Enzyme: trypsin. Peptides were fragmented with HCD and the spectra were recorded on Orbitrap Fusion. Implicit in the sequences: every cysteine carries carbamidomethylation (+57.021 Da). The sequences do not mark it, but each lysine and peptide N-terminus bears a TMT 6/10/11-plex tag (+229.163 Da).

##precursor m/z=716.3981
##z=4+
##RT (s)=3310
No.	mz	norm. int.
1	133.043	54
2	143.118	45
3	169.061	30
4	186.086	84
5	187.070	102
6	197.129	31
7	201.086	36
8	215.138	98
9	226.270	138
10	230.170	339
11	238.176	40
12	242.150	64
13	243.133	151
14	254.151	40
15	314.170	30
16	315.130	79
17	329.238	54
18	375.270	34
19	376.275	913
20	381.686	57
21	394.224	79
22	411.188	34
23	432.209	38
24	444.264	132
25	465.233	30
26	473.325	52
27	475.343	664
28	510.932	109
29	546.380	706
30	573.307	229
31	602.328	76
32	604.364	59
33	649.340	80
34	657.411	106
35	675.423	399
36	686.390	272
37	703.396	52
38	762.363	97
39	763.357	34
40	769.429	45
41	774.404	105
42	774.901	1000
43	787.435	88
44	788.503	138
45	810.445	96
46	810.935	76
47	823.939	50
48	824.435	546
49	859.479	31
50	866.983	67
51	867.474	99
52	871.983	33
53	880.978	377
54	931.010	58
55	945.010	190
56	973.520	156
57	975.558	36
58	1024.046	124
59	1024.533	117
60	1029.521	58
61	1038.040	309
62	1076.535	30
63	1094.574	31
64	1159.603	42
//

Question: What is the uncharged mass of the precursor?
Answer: (m/z − 1.00728) × 4 = 2861.563 Da.

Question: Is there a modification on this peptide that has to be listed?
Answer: Negative.

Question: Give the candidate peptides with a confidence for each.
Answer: {"VDELTCEKDVLQGELEAVK": "99%"}

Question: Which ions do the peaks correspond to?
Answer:
133.043 → immonium C(cam)
169.061 → int. GE-H2O
186.086 → int. QG
187.070 → int. GE
197.129 → int. LT-H2O
201.086 → int. EA
215.138 → int. LT
230.170 → whole tag
238.176 → y2++
242.150 → int. LQ
243.133 → int. EL
314.170 → int. LEA
315.130 → int. QGE
329.238 → b1
376.275 → y1
444.264 → b2
475.343 → y2
546.380 → y3
573.307 → b3
657.411 → y4-H2O
675.423 → y4
686.390 → b4
762.363 → int. CEKD
769.429 → b5-H2O
774.901 → b9++
787.435 → b5
788.503 → y5
824.435 → b10++
880.978 → b11++
945.010 → b12++
973.520 → b13++
1029.521 → b14-NH3++
1038.040 → b14++
1094.574 → b15++

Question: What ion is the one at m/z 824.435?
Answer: At m/z 824.435 the ion is b10++, which denotes the first 10 residues (VDELTCEKDV), charge 2+.

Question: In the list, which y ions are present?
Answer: y1, y2, y3, y4 and y5.